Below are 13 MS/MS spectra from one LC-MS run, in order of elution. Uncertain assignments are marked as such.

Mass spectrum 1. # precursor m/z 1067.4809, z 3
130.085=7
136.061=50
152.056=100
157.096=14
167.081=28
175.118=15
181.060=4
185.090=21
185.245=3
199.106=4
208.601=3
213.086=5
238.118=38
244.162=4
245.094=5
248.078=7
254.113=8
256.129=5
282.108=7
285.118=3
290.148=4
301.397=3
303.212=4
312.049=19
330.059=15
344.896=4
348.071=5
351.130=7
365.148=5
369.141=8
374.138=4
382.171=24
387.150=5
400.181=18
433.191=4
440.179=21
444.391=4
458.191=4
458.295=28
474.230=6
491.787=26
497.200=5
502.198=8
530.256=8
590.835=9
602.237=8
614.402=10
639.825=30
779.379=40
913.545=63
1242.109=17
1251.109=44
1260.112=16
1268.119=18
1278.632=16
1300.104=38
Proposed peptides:
* DSPSAGSPM(ox)EQSESTLSQSPTS(ph)PTTRPTLK - strong
Matched peaks: y1-NH3 = 130.085, int PSA-H2O = 238.118, int PSA = 256.129, b3-H2O = 282.108, b4-H2O = 369.141, int PM(ox)E = 374.138, b4 = 387.150, int SQSP = 400.181, b5-H2O = 440.179, b5 = 458.191, y4 = 458.295, y9-H3PO4++ = 491.787, b6-H2O = 497.200, int PM(ox)EQ = 502.198, y11-H3PO4++ = 590.835, b7 = 602.237, y5 = 614.402, y11++ = 639.825, y8 = 913.545, y23-H3PO4++ = 1251.109, y11 = 1278.632, y23++ = 1300.104

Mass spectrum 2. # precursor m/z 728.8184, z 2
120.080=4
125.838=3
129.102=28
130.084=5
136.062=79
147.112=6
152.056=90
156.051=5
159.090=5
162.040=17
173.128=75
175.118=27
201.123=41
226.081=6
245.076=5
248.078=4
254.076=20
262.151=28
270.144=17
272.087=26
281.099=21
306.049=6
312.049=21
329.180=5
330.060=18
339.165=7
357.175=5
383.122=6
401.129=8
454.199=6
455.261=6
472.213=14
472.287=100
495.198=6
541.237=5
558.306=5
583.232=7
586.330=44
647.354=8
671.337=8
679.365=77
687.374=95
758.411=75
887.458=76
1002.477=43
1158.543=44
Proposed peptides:
* SLS(ph)SDEATNPISR - moderate
* SLSS(ph)DEATNPISR - very weak
Same sequence; the site is what is uncertain.
Matched peaks for the first candidate: a2 = 173.128, y1 = 175.118, b2 = 201.123, int DE = 245.076, y2 = 262.151, b3-H3PO4 = 270.144, b4-H3PO4 = 357.175, y4-NH3 = 455.261, y4 = 472.287, y5 = 586.330, y6 = 687.374, y7 = 758.411, y8 = 887.458, y9 = 1002.477, y11-H3PO4 = 1158.543

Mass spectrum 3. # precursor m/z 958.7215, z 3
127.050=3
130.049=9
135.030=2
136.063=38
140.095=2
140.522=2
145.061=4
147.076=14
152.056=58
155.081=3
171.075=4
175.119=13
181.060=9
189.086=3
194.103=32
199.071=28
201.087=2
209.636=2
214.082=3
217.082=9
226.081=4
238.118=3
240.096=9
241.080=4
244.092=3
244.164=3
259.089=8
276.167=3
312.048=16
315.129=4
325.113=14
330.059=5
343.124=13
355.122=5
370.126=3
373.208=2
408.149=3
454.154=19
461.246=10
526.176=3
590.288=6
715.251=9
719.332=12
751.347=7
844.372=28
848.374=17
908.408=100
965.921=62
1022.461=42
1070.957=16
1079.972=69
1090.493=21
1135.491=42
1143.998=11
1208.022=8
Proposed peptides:
* ESGSEQDLDGAGERAS(ph)DLEEEENATR - very strong
Matched peaks: int SG-H2O = 127.050, int SG = 145.061, y1 = 175.119, a2 = 189.086, b2-H2O = 199.071, b2 = 217.082, int QD = 244.092, y2 = 276.167, int ENA = 315.129, b4-H2O = 343.124, y4 = 461.246, y5 = 590.288, b7-H2O = 715.251, y6 = 719.332, y13-H3PO4++ = 751.347, y15-H3PO4++ = 844.372, y7 = 848.374, y17-H3PO4++ = 908.408, y18-H3PO4++ = 965.921, y19-H3PO4++ = 1022.461, y20-H3PO4++ = 1079.972, y9 = 1090.493, y21-H3PO4++ = 1143.998

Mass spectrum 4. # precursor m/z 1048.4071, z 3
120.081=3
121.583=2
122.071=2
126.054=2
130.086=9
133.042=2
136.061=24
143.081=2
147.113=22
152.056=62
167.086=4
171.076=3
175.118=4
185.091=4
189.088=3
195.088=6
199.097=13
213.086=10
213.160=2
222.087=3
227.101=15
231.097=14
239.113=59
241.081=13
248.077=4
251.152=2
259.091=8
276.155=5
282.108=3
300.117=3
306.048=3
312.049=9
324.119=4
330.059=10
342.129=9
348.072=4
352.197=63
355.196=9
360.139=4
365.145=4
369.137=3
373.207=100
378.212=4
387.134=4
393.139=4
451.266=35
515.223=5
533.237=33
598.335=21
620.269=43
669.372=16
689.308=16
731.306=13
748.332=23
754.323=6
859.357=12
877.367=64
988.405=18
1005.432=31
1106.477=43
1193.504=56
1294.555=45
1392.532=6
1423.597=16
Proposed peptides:
* THIVFAS(ph)DNES(ph)ETEETSTQEQSC(cam)PEK - strong
* THIVFAS(ph)DNESET(ph)EETSTQEQSC(cam)PEK - very weak
Same sequence; the site is what is uncertain.
Matched peaks for the first candidate: immonium F = 120.081, y1-NH3 = 130.086, immonium C(cam) = 133.042, y1 = 147.113, int TS-H2O = 171.076, int TS = 189.088, int ET-H2O = 213.086, int IV = 213.160, int PE = 227.101, int ET = 231.097, b2 = 239.113, int EE-H2O = 241.081, int HI = 251.152, int EE = 259.091, y2 = 276.155, int ETE-H2O = 342.129, b3 = 352.197, y3-H2O = 355.196, int ETE = 360.139, y3 = 373.207, int C(cam)PE = 387.134, b4 = 451.266, y4-H2O = 515.223, y4 = 533.237, b5 = 598.335, y5 = 620.269, b6 = 669.372, y6-NH3 = 731.306, y6 = 748.332, y7-H2O = 859.357, y7 = 877.367, y8-NH3 = 988.405, y8 = 1005.432, y9 = 1106.477, y10 = 1193.504, y11 = 1294.555, b12-H3PO4 = 1392.532, y12 = 1423.597

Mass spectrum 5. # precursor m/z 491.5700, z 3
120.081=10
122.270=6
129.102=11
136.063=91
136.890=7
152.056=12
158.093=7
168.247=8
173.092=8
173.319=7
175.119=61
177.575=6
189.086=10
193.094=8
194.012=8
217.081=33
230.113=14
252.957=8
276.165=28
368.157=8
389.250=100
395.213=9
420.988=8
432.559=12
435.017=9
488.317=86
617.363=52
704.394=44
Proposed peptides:
* TQS(ph)SLTASEVLTR - weak
* TQSS(ph)LTASEVLTR - very weak
* TQSSLT(ph)ASEVLTR - very weak
Same sequence; the site is what is uncertain.
Matched peaks for the first candidate: y1-NH3 = 158.093, int TA = 173.092, y1 = 175.119, int SE-CO = 189.086, int SE = 217.081, b2 = 230.113, y2 = 276.165, y3 = 389.250, y4 = 488.317, y5 = 617.363, y6 = 704.394

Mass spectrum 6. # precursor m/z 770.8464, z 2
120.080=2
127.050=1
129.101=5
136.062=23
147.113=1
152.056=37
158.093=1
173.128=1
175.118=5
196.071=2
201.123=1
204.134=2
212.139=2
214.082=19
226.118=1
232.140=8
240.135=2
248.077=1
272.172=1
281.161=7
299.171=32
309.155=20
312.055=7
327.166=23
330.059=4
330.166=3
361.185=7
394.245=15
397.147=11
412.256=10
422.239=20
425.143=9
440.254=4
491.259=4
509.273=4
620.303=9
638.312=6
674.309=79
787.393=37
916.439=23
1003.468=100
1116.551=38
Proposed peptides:
* S(ph)SGLISELPSEEGR - weak
* SS(ph)GLISELPSEEGR - weak
Same sequence; the site is what is uncertain.
Matched peaks for the first candidate: y1-NH3 = 158.093, int IS-CO = 173.128, y1 = 175.118, int IS = 201.123, b3-H3PO4 = 214.082, y2 = 232.140, b3 = 312.055, b4-H3PO4 = 327.166, int ISE = 330.166, y3 = 361.185, a4 = 397.147, b4 = 425.143, b5-H3PO4 = 440.254, y6 = 674.309, y7 = 787.393, y8 = 916.439, y9 = 1003.468, y10 = 1116.551

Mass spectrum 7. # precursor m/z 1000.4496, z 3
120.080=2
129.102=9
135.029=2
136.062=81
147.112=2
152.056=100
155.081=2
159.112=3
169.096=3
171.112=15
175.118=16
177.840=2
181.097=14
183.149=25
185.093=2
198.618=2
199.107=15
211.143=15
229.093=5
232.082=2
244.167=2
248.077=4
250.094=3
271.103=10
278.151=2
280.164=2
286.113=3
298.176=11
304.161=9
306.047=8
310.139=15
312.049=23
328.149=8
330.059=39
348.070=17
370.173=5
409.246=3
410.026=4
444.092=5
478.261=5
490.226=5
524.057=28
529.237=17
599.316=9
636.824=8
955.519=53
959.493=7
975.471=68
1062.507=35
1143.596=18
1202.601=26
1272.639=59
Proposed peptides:
* S(ph)NSVDTGPSSSLSTPTEPLSPTSSLGEER - very weak
* SNSVDTGPSSSLST(ph)PTEPLSPTSSLGEER - very weak
* SNS(ph)VDTGPSSSLSTPTEPLSPTSSLGEER - very weak
* SNSVDTGPSSSLS(ph)TPTEPLSPTSSLGEER - very weak
Same sequence; the site is what is uncertain.
Matched peaks for the first candidate: y1 = 175.118, b3-H3PO4 = 271.103, int PLS-H2O = 280.164, int PLS = 298.176, y2 = 304.161, int PTE-H2O = 310.139, int PTE = 328.149, b4-H3PO4 = 370.173, y4 = 490.226, y12++ = 636.824, y9 = 975.471, y10 = 1062.507, y12 = 1272.639

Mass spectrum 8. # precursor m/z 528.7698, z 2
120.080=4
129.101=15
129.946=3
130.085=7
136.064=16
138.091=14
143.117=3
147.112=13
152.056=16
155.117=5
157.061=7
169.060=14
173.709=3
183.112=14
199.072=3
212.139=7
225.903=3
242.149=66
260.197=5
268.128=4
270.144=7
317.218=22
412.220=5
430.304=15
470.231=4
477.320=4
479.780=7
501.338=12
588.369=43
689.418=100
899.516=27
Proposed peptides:
* SS(ph)ITSALGLK - moderate
* S(ph)SITSALGLK - very weak
Same sequence; the site is what is uncertain.
Matched peaks for the first candidate: y1-H2O = 129.101, y1-NH3 = 130.085, y1 = 147.112, b2-H3PO4 = 157.061, int ALG = 242.149, y2 = 260.197, b3-H3PO4 = 270.144, y3 = 317.218, y4 = 430.304, p-H3PO4++ = 479.780, y5 = 501.338, y6 = 588.369, y7 = 689.418

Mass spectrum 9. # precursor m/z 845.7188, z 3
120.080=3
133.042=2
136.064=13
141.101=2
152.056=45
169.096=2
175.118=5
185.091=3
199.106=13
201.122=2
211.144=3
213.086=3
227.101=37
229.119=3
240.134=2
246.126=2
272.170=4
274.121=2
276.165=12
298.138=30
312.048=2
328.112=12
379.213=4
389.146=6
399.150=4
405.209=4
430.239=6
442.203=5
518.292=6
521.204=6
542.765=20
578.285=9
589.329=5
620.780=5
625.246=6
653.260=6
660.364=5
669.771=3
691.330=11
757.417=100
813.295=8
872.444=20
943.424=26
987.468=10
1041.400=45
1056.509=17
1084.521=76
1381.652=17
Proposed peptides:
* SRS(ph)ELC(cam)LDLPEAPDDPAALETR - weak
* S(ph)RSELC(cam)LDLPEAPDDPAALETR - very weak
Same sequence; the site is what is uncertain.
Matched peaks for the first candidate: immonium C(cam) = 133.042, int AP-CO = 141.101, int AP = 169.096, y1 = 175.118, int PD-CO = 185.091, int PE-CO = 199.106, int LD-CO = 201.122, int LP = 211.144, int PD = 213.086, int PE = 227.101, int LD = 229.119, int PAA = 240.134, int LC(cam)-CO = 246.126, int LC(cam) = 274.121, y2 = 276.165, int PEA = 298.138, int PDD = 328.112, y7++ = 379.213, int C(cam)LD = 389.146, int APDD = 399.150, y3 = 405.209, b4-H3PO4 = 442.203, y4 = 518.292, b8++ = 521.204, y10++ = 542.765, y11++ = 578.285, y5 = 589.329, int PEAPDD = 625.246, b5 = 653.260, y6 = 660.364, y13++ = 691.330, y7 = 757.417, b6 = 813.295, y8 = 872.444, b8-H3PO4 = 943.424, y9 = 987.468, b8 = 1041.400, b9-H3PO4 = 1056.509, y10 = 1084.521, y13 = 1381.652

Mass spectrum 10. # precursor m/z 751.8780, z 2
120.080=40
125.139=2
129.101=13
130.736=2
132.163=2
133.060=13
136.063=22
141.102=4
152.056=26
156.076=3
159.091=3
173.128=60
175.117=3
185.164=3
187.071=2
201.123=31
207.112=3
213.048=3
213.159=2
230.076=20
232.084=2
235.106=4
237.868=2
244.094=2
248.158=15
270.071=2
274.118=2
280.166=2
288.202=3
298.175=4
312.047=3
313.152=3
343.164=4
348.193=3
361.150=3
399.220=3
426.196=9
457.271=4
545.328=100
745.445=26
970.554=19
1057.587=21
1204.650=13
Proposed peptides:
* TVFSGS(ph)VSIPSITK - strong
Matched peaks: immonium F = 120.080, y1-H2O = 129.101, a2 = 173.128, b2 = 201.123, int FS-CO = 207.112, int FS = 235.106, y2 = 248.158, int SIP-H2O = 280.166, int SIP = 298.175, b3 = 348.193, int PSIT = 399.220, y9-H3PO4++ = 457.271, y5 = 545.328, y7 = 745.445, y10-H3PO4 = 970.554, y11-H3PO4 = 1057.587, y12-H3PO4 = 1204.650

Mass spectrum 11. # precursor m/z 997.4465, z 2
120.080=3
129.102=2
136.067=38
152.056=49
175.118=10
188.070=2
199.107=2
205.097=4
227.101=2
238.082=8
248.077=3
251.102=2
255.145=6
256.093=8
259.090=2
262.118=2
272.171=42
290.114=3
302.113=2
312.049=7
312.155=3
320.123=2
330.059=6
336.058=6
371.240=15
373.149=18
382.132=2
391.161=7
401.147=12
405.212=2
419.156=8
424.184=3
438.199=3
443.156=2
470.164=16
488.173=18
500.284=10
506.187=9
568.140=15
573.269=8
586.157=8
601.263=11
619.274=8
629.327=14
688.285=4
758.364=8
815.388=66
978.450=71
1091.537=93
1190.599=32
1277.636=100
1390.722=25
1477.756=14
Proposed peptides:
* EGS(ph)YSISVLYGEEEVPR - very strong
Matched peaks: y1 = 175.118, int YS = 251.102, y2-NH3 = 255.145, b3-H3PO4 = 256.093, int EE = 259.090, y2 = 272.171, b3-H2O = 336.058, y3 = 371.240, b4-H3PO4 = 419.156, y4 = 500.284, b5-H3PO4 = 506.187, b5-H2O = 586.157, b6-H3PO4 = 619.274, y5 = 629.327, y6 = 758.364, y7 = 815.388, y8 = 978.450, y9 = 1091.537, y10 = 1190.599, y11 = 1277.636, y12 = 1390.722, y13 = 1477.756

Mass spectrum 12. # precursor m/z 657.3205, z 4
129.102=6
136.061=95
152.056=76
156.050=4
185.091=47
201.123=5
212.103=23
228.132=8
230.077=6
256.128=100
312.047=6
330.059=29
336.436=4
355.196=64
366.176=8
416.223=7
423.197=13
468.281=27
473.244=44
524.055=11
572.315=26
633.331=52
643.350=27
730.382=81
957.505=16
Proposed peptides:
* (ac)-AAAVLSGASAGS(ph)PAGAPGGPGGLSAVGSGPR - weak
* (ac)-AAAVLSGAS(ph)AGSPAGAPGGPGGLSAVGSGPR - very weak
* (ac)-AAAVLS(ph)GASAGSPAGAPGGPGGLSAVGSGPR - very weak
Same sequence; the site is what is uncertain.
Matched peaks for the first candidate: b2 = 185.091, int LS = 201.123, int PGG = 212.103, a3 = 228.132, b3 = 256.128, b4 = 355.196, int PGGPG = 366.176, y4 = 416.223, int PGGPGG = 423.197, b5 = 468.281, y5 = 473.244, y6 = 572.315, y15++ = 633.331, y7 = 643.350, y8 = 730.382, y11 = 957.505

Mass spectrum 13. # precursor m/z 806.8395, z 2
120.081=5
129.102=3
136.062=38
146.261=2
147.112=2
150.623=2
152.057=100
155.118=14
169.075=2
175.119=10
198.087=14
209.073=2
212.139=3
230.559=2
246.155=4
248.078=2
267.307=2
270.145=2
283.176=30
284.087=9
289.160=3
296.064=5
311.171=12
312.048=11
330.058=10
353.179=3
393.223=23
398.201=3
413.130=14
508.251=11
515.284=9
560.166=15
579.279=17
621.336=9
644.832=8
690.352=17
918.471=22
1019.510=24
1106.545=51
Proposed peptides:
* AGS(ph)ISTLDS(ph)LDFAR - very strong
Matched peaks: immonium F = 120.081, y1 = 175.119, b3-H3PO4 = 198.087, y2 = 246.155, b3 = 296.064, b4-H3PO4 = 311.171, y3 = 393.223, b5-H3PO4 = 398.201, y4 = 508.251, y5 = 621.336, y6-H3PO4 = 690.352, y8-H3PO4 = 918.471, y9-H3PO4 = 1019.510, y10-H3PO4 = 1106.545

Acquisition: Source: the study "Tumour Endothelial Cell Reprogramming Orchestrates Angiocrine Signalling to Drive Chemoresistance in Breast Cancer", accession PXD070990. Derived from Mus musculus. Sample conditions: strain: MMTV-PyMT tumour-derived cancer cells; material: cultured tumour epithelial cells; time: 2 days; extract: phosphopeptides (TiO2 enrichment). The proteins were cleaved with trypsin. MS instrument: Q Exactive.